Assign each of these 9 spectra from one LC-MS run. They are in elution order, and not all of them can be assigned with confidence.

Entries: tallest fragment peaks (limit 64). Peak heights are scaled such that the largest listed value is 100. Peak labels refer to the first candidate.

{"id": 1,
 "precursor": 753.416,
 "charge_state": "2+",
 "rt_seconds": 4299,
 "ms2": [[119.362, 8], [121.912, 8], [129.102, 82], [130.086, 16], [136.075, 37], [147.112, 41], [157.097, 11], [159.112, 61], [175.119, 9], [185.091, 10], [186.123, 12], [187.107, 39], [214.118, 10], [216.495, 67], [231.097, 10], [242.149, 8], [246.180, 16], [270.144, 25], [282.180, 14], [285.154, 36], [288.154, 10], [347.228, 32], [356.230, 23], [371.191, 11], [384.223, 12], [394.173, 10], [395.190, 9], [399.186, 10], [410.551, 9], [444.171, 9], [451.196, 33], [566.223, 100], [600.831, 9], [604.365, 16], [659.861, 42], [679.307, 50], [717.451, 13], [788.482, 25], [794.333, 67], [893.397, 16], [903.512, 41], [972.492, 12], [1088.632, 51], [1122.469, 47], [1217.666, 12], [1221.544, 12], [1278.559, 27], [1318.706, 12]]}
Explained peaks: 147.11 (y1 +K); 246.18 (y2 +V); 347.23 (y3 +T); 604.37 (y6 +ASV); 717.45 (y7 +L); 788.48 (y8 +A); 903.51 (y9 +D); 1088.63 (y11 +GK); 1217.67 (y12 +E); 1318.71 (y13 +T); 659.86 (y13^2); 187.11 (b2 +SV); 288.15 (b3 +T); 972.49 (b10); 129.10 (y1-H2O); 130.09 (y1-NH3); 600.83 (y12-NH3^2); 270.14 (b3-H2O); 399.19 (b4-H2O); 159.11 (a2); 371.19 (DALA internal)
Peptide: SVTEGKDALASVTVK with an M+1 precursor
Estimated probability: 99%
Modifications: none; Formula: C64H113N17O24; Neutral mass: 1504.817 Da (M+1 peak); Order taken from the database: S1-V2, G5-K6, S11-V12

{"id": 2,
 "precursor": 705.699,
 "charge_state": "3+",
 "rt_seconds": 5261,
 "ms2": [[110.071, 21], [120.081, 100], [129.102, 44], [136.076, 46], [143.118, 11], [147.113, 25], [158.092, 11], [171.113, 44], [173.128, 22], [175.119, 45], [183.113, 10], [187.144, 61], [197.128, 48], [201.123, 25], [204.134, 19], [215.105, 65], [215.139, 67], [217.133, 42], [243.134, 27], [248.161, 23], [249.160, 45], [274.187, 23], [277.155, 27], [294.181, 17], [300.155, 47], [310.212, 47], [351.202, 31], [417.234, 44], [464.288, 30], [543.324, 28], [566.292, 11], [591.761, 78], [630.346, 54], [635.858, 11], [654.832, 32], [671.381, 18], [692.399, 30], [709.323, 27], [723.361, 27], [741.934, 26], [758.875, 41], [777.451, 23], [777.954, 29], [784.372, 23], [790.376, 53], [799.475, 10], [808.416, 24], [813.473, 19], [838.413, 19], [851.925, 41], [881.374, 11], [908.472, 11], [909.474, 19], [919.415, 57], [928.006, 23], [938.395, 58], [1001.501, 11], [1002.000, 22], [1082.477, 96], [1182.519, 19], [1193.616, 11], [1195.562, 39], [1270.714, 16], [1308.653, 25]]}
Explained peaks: 175.12 (y1 +R); 274.19 (y2 +V); 566.29 (y4 +YE); 808.42 (y6 +NK); 909.47 (y7 +T); 1193.62 (y10 +GNL); 1308.65 (y11 +N[+0.9840]); 654.83 (y11^2); 723.36 (y12^2 +H); 758.88 (y13^2 +A); 851.93 (y15^2 +SV); 908.47 (y16^2 +I); 1001.50 (y18^2 +GE); 171.11 (b2 +LG); 300.16 (b3 +E); 158.09 (y1-NH3); 143.12 (a2); 110.07 (imm. H); 136.08 (imm. Y); 1002.00 (y18^2 iso1)
Peptide: LGEISVAHN[+0.9840]GNLTNKYEVR
Estimated probability: 95%
Modifications: deamidation on N9; Formula: C91H147N27O31; Neutral mass: 2114.075 Da; Order taken from the database: S5-V6, G10-L12, N14-K15, Y16-E17

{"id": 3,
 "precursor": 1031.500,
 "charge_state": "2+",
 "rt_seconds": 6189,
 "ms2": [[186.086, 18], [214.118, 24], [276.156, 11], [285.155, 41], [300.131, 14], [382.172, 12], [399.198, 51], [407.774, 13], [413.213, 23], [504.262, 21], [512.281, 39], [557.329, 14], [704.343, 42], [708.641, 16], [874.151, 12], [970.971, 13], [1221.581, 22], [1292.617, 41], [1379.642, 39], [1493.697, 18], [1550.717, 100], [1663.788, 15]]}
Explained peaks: 276.16 (y2 +EK); 504.26 (y4 +EV); 704.34 (y6 +AE); 1221.58 (y11); 1292.62 (y12 +A); 1379.64 (y13 +S); 1493.70 (y14 +N); 1550.72 (y15 +G); 1663.79 (y16 +I); 214.12 (b2 +VN); 285.16 (b3 +A); 399.20 (b4 +N); 512.28 (b5 +I); 382.17 (b4-NH3); 186.09 (NA internal); 300.13 (NAN internal); 413.21 (NANI internal)
Peptide: VNANIGNSATTSS[+27.9949]IAEEVEK
Estimated probability: 25%
Runners-up: VNANIGNSATTS[+27.9949]SIAEEVEK (confidence 25%); VNANIGNSAT[+27.9949]TSSIAEEVEK (confidence 20%); VNANIGNSATT[+27.9949]SSIAEEVEK (confidence 20%)
Too few site-determining ions to place the modification firmly.
Neutral mass: 2060.985 Da

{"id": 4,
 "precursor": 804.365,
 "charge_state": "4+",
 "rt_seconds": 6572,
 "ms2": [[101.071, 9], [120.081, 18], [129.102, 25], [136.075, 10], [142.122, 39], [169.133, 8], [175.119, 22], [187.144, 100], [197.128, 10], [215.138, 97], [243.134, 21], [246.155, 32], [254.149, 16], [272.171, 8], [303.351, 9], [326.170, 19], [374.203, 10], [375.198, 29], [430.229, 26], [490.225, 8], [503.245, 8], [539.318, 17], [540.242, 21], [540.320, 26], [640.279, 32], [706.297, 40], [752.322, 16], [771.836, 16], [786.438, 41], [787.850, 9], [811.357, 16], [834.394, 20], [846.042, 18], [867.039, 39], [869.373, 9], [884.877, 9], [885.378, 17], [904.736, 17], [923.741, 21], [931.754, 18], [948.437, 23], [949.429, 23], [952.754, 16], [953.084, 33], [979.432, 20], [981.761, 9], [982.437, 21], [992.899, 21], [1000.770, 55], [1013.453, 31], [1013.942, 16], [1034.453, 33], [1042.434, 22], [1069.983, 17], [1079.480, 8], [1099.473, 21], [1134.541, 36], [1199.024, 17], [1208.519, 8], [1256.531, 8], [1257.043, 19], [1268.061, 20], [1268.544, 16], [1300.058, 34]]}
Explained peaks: nothing assigned
Peptide: unknown
Neutral mass: 3213.431 Da

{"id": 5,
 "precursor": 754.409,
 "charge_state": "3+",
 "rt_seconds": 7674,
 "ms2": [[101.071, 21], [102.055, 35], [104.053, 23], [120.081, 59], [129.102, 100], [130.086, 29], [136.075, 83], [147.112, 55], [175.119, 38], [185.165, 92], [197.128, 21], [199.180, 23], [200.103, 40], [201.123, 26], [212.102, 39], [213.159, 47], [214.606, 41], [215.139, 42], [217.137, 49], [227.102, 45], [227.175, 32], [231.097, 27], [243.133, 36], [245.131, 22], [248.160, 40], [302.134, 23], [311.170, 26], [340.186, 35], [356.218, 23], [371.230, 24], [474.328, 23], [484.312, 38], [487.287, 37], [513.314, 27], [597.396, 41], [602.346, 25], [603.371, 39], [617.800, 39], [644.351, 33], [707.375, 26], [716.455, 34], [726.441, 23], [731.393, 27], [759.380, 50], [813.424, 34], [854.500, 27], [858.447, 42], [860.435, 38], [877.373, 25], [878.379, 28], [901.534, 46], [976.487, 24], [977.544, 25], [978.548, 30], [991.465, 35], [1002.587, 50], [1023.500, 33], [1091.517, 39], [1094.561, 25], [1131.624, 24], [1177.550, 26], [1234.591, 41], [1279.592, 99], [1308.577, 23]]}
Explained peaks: 147.11 (y1 +K); 248.16 (y2 +T); 474.33 (y4 +LL); 603.37 (y5 +E); 716.46 (y6 +I); 901.53 (y8 +GQ); 371.23 (b3 +KLE); 484.31 (b4 +I); 597.40 (b5 +I); 726.44 (b6 +E); 854.50 (b7 +Q); 129.10 (y1-H2O); 130.09 (y1-NH3); 101.07 (imm. Q); 102.06 (imm. E); 104.05 (imm. M)
Peptide: KLEIIEQMEENGQIELLTK with an M+3 precursor
Estimated probability: 95%
Modifications: none; Formula: C98H168N24O34S; Neutral mass: 2260.205 Da (M+3 peak); Order taken from the database: K1-E3, M8-N11, G12-Q13

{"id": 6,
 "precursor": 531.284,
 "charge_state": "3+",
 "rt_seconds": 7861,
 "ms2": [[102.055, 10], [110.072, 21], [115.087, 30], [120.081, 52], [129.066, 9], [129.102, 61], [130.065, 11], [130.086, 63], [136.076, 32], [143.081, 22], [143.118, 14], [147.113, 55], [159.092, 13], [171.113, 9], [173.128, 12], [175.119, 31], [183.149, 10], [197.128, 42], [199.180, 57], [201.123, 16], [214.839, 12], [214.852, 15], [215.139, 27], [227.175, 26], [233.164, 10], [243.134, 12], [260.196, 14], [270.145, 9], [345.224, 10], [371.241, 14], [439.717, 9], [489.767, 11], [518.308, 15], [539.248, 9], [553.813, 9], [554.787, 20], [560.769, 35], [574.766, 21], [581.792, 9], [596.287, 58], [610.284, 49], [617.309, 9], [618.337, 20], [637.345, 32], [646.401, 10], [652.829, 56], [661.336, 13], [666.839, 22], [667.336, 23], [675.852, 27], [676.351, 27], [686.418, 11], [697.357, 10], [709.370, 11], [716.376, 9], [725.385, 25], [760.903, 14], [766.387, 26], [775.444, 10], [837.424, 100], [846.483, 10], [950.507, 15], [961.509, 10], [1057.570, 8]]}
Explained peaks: 147.11 (y1 +K); 260.20 (y2 +I); 686.42 (y8); 618.34 (y13^2); 675.85 (y14^2 +D); 725.39 (y15^2 +V); 760.90 (y16^2 +A); 143.08 (b2 +AA); 129.10 (y1-H2O); 130.09 (y1-NH3); 666.84 (y14-H2O^2); 667.34 (y14-NH3^2); 716.38 (y15-H2O^2); 115.09 (a2); 676.35 (y14^2 iso1)
Peptide: AAVDEGIVIGGGAALIK + a calcium ion in place of two protons (+37.947 Da) (site open)
Estimated probability: 40%
Runners-up: something else (confidence 60%)
Neutral mass: 1590.830 Da

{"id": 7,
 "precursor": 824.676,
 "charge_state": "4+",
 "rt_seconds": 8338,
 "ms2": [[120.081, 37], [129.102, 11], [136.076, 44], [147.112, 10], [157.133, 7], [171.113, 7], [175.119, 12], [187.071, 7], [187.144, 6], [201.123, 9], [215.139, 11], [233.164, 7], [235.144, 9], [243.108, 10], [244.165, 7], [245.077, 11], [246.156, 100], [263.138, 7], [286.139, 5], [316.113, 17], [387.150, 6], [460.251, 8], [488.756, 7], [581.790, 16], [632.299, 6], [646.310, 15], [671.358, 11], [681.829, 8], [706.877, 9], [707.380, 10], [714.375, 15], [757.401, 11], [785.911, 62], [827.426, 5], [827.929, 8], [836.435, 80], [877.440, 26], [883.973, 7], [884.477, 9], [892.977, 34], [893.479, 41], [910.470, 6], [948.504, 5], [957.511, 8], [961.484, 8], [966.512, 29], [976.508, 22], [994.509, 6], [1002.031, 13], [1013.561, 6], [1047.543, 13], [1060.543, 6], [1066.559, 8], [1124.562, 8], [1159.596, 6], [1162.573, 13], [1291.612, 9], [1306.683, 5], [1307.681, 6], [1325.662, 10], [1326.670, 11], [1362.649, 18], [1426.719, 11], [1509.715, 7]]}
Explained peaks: 175.12 (y1 +R); 246.16 (y2 +A); 460.25 (y4 +VD); 1066.56 (y20^2); 1159.60 (y22^2 +AD); 201.12 (b2 +VT); 714.38 (b6); 877.44 (b7 +Y); 976.51 (b8 +V); 488.76 (b8^2); 1047.54 (b9 +A); 1162.57 (b10 +D); 581.79 (b10^2); 1291.61 (b11 +E); 646.31 (b11^2); 286.14 (VAD internal); 316.11 (ADE internal); 120.08 (imm. F); 136.08 (imm. Y)
Peptide: VTREEVYVADEVFLTGTAAEITPVKDVDAR with an M+2 precursor
Estimated probability: 90%
Modifications: none; Formula: C145H233N37O50; Neutral mass: 3294.675 Da (M+2 peak); Order taken from the database: V1-T2, R3-V6, V12-D26, V27-D28

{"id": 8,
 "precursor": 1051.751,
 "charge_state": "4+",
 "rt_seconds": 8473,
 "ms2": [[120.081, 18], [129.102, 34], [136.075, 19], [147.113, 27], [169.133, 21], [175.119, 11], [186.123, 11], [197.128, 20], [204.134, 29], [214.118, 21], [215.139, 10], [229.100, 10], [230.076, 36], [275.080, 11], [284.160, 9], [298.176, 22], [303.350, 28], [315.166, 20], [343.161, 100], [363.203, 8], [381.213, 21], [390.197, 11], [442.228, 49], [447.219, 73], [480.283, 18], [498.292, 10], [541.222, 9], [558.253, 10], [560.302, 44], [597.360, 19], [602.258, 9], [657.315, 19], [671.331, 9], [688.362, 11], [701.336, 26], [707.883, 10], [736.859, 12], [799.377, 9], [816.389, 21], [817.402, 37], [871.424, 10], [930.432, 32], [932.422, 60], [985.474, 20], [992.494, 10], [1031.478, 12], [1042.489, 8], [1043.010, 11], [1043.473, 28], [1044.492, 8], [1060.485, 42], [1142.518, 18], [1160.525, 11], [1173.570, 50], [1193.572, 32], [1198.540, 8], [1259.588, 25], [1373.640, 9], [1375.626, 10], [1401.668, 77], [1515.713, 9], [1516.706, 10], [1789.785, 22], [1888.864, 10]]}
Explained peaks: 147.11 (y1 +K); 204.13 (y2 +G); 390.20 (y4 +GE); 447.22 (y5 +G); 560.30 (y6 +I); 688.36 (y7 +Q); 817.40 (y8 +E); 932.42 (y9 +D); 1060.49 (y10 +Q); 1173.57 (y11 +L); 1401.67 (y13 +PM); 701.34 (y13^2); 1515.71 (y14 +N); 1789.79 (y16 +NC[+57.0215]); 1888.86 (y17 +V); 1193.57 (y22^2); 230.08 (b2 +ND); 343.16 (b3 +I); 442.23 (b4 +V); 602.26 (b5 +C[+57.0215]); 816.39 (b7 +TL); 930.43 (b9 +GG); 1031.48 (b10 +T); 1160.53 (b11 +E); 1259.59 (b12 +V); 1373.64 (b13 +N); 129.10 (y1-H2O); 186.12 (y2-H2O); 671.33 (y7-NH3); 1042.49 (y10-H2O); 1043.47 (y10-NH3); 1142.52 (b11-H2O); 315.17 (a3); 169.13 (PV-CO internal); 197.13 (PV internal); 214.12 (VN internal); 215.14 (TL internal); 229.10 (PM internal); 275.08 (NC[+57.0215] internal); 298.18 (PVT internal); 498.29 (PVTTV internal); 597.36 (PVTTVV internal); 1516.71 (y14 iso1)
Peptide: NDIVC[+57.0215]TLGGTEVNVGDTAPVTTVVNC[+57.0215]NPMLQDEQIGGEGK with an M+2 precursor
Estimated probability: 99%
Modifications: carbamidomethylation on C5 and carbamidomethylation on C26; Formula: C173H285N49O66S3; Neutral mass: 4202.975 Da (M+2 peak); Order taken from the database: N1-D2, T6-L7, V14-A18, P19-V23, N25-C26, P28-M29, G37-E38

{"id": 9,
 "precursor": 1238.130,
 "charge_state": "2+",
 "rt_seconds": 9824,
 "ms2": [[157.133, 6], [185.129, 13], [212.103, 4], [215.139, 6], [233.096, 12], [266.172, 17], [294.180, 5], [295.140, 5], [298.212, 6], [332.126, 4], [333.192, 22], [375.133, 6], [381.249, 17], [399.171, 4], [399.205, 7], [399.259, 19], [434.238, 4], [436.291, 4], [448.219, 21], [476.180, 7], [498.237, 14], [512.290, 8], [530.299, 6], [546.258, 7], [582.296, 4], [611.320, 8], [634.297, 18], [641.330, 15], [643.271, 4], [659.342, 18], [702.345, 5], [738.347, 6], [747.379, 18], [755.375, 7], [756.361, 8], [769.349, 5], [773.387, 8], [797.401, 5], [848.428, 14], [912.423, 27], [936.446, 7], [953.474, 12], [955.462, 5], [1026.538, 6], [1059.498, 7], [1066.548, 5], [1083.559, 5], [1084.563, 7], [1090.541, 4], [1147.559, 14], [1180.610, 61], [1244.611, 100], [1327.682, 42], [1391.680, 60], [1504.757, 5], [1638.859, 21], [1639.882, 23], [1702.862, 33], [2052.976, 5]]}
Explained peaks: nothing assigned
Peptide: no confident match
Neutral mass: 2474.245 Da

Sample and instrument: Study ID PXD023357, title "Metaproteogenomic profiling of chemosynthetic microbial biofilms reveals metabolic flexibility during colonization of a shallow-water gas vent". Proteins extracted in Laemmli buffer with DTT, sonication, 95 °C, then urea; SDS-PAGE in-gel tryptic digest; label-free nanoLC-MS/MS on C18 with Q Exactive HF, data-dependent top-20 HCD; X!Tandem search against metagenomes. Recorded for this sample: organism: microbial mat metagenome (Epsilon- and Gammaproteobacteria); material: filamentous microbial biofilm; setting: shallow-water marine gas vent, about 3 m depth; extract: total protein, Laemmli buffer and urea, in-gel trypsin digest; method: label-free nanoLC-MS/MS, C18, Q Exactive HF, data-dependent acquisition. Protease used: trypsin.